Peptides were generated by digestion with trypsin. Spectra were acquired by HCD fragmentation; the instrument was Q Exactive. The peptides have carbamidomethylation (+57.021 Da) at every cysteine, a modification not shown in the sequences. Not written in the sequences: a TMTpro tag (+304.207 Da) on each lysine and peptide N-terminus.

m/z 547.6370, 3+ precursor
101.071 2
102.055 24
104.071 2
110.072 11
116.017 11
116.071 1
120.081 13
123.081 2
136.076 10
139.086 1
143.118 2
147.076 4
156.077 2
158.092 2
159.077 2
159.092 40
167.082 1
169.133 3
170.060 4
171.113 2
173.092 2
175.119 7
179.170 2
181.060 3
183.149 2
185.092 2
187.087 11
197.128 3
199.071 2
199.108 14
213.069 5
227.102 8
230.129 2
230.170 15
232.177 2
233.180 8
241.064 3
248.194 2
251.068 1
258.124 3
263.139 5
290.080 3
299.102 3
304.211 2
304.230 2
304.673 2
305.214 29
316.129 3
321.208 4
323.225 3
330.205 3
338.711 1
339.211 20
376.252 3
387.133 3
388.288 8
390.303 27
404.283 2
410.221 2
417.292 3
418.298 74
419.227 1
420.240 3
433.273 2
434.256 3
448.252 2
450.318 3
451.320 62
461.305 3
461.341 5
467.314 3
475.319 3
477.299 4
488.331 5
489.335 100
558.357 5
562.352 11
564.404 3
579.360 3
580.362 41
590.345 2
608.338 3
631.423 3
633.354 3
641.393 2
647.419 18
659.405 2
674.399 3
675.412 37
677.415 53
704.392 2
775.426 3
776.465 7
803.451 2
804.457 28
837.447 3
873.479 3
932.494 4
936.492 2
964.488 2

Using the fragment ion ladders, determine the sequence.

The neutral mass is 1639.889 Da for the 3+ precursor at m/z 547.6370.

y ladder, read from the C-terminal end, beginning with water plus a proton (19.018):
y1 451.320: +432.302 = K(+304.21)
y2 580.362: +129.042 = E
y3 677.415: +97.053 = P
y4 837.447: +160.032 = C(+57.02)
From the end of the y ladder to the whole peptide (MH+): 803.45 = residues left unassigned

b ladder, read from the N-terminal end, beginning with a proton (1.007):
b1 418.298: +417.291 = L/I with the terminal +304.21
b2 489.335: +71.037 = A
b3 675.412: +186.077 = W
b4 804.457: +129.045 = E
b5 964.488: +160.031 = C(+57.02)
From: last b ion; to: whole peptide (MH+ - H2O); difference: 658.40 = residues left unassigned

We match the spectrum to IAWECPEK, calculated mass 1639.889 Da. The masses do not tell L from I, so that choice is not read from the ladders.

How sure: confident, 99%
Labelled peaks: imm. E 102.055; imm. W 159.092; internal-PE-CO 199.108; internal-PE 227.102; internal-AW-CO 230.129; internal-AW 258.124; internal-EC 290.080; cleaved tag 305.214; internal-WE 316.129; y3-H2O 2+ 330.205; y3 2+ 339.211; internal-ECP 387.133; a1 390.303; y4-H2O 2+ 410.221; b1 418.298; y4 2+ 419.227; y1 451.320; a2 461.341; b2 489.335; y2-H2O 562.352; y2 580.362; a3 647.419; y3-H2O 659.405; b3 675.412; y3 677.415; a4 776.465; b4 804.457; y4 837.447; a5 936.492; b5 964.488